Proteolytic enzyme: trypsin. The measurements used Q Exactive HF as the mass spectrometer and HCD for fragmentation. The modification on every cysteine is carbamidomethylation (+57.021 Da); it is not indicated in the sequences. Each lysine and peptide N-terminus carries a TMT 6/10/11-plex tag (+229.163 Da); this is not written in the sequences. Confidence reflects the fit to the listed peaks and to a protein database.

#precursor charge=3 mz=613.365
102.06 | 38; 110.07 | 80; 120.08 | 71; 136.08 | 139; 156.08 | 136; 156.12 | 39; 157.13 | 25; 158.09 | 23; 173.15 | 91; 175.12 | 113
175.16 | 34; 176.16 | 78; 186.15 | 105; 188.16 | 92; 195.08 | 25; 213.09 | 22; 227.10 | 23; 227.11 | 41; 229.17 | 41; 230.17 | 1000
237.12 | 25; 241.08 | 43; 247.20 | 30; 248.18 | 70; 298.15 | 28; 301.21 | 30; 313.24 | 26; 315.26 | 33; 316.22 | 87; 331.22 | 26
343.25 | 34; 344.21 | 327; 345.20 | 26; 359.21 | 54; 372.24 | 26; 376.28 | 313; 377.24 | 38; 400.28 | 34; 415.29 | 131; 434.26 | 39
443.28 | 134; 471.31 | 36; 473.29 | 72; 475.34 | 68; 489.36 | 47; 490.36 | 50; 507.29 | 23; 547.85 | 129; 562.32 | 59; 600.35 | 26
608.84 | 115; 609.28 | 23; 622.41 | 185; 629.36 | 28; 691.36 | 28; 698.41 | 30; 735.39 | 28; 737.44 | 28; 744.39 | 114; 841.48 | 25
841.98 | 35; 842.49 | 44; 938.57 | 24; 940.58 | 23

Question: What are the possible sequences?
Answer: NVWDKDFVK
Conf.: firm, 99%

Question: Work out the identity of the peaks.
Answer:
* 120.08 = immonium F
* 230.17 = cleaved tag
* 316.22 = a1
* 344.21 = b1
* 376.28 = y1
* 415.29 = a2
* 443.28 = b2
* 475.34 = y2
* 547.85 = y5(2+)
* 608.84 = b6(2+)
* 622.41 = y3
* 629.36 = b3
* 698.41 = y7(2+)
* 737.44 = y4
* 744.39 = b4